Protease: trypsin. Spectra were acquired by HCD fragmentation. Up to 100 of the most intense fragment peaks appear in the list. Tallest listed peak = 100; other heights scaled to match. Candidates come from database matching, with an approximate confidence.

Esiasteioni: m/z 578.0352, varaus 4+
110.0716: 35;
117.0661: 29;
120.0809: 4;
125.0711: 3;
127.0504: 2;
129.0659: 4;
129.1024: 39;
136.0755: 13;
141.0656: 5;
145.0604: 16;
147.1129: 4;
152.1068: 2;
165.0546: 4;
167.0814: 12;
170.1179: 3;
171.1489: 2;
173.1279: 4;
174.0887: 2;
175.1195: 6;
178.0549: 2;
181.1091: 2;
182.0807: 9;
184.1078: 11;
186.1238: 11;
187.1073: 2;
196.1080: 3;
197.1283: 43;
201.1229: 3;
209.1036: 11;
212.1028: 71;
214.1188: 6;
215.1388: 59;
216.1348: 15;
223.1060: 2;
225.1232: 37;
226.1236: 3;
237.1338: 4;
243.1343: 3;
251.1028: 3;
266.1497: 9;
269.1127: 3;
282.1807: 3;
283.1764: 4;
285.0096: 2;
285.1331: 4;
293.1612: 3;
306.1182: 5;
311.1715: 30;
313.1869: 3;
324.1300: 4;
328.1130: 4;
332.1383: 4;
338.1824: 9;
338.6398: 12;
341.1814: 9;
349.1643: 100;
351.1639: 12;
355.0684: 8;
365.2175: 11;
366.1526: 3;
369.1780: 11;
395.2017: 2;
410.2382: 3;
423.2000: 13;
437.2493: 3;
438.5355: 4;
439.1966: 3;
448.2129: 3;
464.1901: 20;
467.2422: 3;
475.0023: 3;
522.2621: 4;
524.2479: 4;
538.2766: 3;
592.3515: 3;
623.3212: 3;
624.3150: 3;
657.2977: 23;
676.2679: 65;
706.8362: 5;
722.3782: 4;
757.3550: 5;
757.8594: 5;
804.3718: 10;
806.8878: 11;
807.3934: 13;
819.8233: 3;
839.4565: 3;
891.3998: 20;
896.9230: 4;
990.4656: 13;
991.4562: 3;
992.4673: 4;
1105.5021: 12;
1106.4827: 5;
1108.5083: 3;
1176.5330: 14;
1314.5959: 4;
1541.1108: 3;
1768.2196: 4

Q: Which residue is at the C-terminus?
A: That is arginine (R).

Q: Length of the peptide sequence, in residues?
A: 21 residues.

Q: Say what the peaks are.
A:
175.1195: y1 +R
349.1643: y2 +C[+71.0371]
464.1901: y3 +D
676.2679: y5 +PD
338.6398: y5^2
804.3718: y6 +K
891.3998: y7 +S
990.4656: y8 +V
1105.5021: y9 +D
1176.5330: y10 +A
657.2977: y11^2 +H
438.5355: y11^3
706.8362: y12^2 +V
757.3550: y13^2 +T
806.8878: y14^2 +V
243.1343: b2 +EL
332.1383: y2-NH3
225.1232: b2-H2O
369.1780: b4-H2O
215.1388: a2
117.0661: GS-CO internal
127.0504: GS-H2O internal
145.0604: GS internal
173.1279: VT-CO internal
181.1091: HA-CO internal
184.1078: PN-CO internal
186.1238: NV-CO internal
187.1073: VS internal
201.1229: VT internal
209.1036: HA internal
212.1028: PN internal
214.1188: NV internal
216.1348: SK internal
237.1338: VH internal
311.1715: PNV internal
313.1869: NVV internal
324.1300: HAD internal
328.1130: PDD internal
338.1824: TVH internal
341.1814: KPD internal
410.2382: PNVV internal
423.2000: VHAD internal
437.2493: VTVH internal
110.0716: Imm-H
757.8594: y13^2 13C
807.3934: y14^2 13C

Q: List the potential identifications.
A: ELGSPNVVTVHADVSKPDDC[+71.0371]R (very likely, 90%)

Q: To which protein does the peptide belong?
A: 11-beta-hydroxysteroid dehydrogenase 1A (HSD1, P0DKC5), residues 93 to 113.

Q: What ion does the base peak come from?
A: m/z 349.1643 is due to y2, that is, the last 2 residues (CR), charge 1+.

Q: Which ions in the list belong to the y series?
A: y1, y2, y3, y5, y6, y7, y8, y9, y10, y11, y12, y13 and y14.